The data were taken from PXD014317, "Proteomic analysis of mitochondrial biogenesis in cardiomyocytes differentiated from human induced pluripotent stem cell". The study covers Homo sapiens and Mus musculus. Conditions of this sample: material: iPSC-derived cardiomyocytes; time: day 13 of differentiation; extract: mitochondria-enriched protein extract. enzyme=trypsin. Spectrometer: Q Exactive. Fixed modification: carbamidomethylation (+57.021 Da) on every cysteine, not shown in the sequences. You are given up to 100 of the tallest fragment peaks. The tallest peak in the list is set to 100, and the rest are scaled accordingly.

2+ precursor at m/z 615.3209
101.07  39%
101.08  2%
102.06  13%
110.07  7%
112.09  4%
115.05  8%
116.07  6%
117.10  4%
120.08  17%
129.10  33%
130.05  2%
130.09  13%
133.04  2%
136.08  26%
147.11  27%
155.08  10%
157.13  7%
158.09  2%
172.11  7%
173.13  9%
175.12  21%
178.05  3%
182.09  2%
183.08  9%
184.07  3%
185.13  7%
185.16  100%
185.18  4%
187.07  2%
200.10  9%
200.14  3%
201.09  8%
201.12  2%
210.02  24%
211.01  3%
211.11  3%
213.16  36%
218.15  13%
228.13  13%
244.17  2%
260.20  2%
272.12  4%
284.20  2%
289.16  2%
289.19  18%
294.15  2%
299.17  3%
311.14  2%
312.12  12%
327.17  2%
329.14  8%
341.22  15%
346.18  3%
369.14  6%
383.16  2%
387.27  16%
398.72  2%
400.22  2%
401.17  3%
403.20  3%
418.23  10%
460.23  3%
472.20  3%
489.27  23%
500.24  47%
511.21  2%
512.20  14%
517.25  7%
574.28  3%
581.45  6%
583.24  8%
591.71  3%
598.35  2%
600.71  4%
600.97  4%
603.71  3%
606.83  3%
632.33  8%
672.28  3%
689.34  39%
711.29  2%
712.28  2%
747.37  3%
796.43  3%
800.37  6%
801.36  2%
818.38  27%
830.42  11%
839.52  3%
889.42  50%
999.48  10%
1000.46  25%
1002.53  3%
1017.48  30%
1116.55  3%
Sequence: IVQAEGE[Methyl]AEAAK
Estimated confidence: 90%
Modified residues: methylation on E7 | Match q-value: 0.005 | Measured neutral mass: 1228.627 Da | Order not shown by the fragments: none
Labelled peaks:
  101.07 immonium Q
  102.06 immonium E
  129.10 y1-H2O
  130.09 y1-NH3
  147.11 y1
  172.11 internal QA-CO
  183.08 internal AE-H2O
  185.16 a2
  187.07 internal EG
  200.10 internal QA
  200.14 y2-H2O
  201.09 internal AE
  201.12 y2-NH3
  213.16 b2
  218.15 y2
  228.13 internal VQ
  272.12 internal GE[Methyl]A
  289.19 y3
  299.17 internal VQA
  311.14 internal QAE-H2O
  329.14 internal QAE
  341.22 b3
  400.22 y4-H2O
  401.17 internal AEGE[Methyl]
  418.23 y4
  489.27 y5
  500.24 y10-H2O²⁺
  632.33 y6
  689.34 y7
  800.37 y8-H2O
  801.36 y8-NH3
  818.38 y8
  889.42 y9
  999.48 y10-H2O
  1000.46 y10-NH3
  1017.48 y10
  1116.55 y11